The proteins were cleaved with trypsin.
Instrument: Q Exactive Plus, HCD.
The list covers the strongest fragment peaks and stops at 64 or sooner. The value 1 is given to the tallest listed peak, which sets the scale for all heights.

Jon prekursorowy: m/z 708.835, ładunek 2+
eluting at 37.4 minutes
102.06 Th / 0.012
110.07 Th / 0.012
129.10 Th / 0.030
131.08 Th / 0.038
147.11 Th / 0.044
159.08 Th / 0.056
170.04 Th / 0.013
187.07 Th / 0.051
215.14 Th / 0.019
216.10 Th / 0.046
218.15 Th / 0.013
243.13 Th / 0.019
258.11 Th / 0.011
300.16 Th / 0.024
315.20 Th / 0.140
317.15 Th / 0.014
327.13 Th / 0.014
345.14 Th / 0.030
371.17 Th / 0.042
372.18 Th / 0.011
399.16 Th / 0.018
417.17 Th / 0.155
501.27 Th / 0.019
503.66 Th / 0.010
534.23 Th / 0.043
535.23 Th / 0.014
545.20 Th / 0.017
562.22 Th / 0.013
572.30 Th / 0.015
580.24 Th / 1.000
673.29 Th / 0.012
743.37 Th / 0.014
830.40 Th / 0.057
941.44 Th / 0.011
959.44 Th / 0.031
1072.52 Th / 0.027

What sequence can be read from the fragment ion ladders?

Precursor neutral mass is 1415.655 Da (m/z 708.835, charge state 2+).

We read the y series from the C-terminus, starting from water plus a proton (19.018):
y1 147.11: +128.09 = K
y2 218.15: +71.04 = A
y3 315.20: +97.05 = P
y 501.27: +186.07 = perhaps W, or A + D, or E + G (order unknown)
y 572.30: +71.03 = A
y 743.37: +171.07 = perhaps G + N (order unknown)
y 830.40: +87.03 = S
y 959.44: +129.04 = E
y 1072.52: +113.08 = L/I
Taking the last y ion from MH+ leaves 344.14 = an unread stretch

b series, N-terminal end first, starting from the mass of a proton (1.007):
b2 159.08: +158.07 = perhaps A + S, or G + T (order unknown)
b3 216.10: +57.02 = G
b4 345.14: +129.04 = E

These steps get as far as (158.07 Da)GELES(171.07 Da)A(186.07 Da)PAK, leaving the gaps open. L = Leu or Ile.

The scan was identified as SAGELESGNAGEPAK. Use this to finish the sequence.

The gap of 158.07 is SA, calculated 158.069.
The gap of 171.07 is GN, calculated 171.064.
The gap of 186.07 is GE, calculated 186.064.
The peptide's calculated mass is 1415.653 Da.

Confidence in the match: 99%
Annotated peaks: 147.11 is y1 | 218.15 is y2 | 315.20 is y3 | 501.27 is y5 | 572.30 is y6 | 743.37 is y8 | 830.40 is y9 | 959.44 is y10 | 1072.52 is y11 | 159.08 is b2 | 216.10 is b3 | 345.14 is b4 | 129.10 is y1-18 | 327.13 is b4-18 | 131.08 is a2 | 317.15 is a4 | 258.11 is internal AGE | 300.16 is internal GEL | 372.18 is internal ELE | 102.06 is immonium E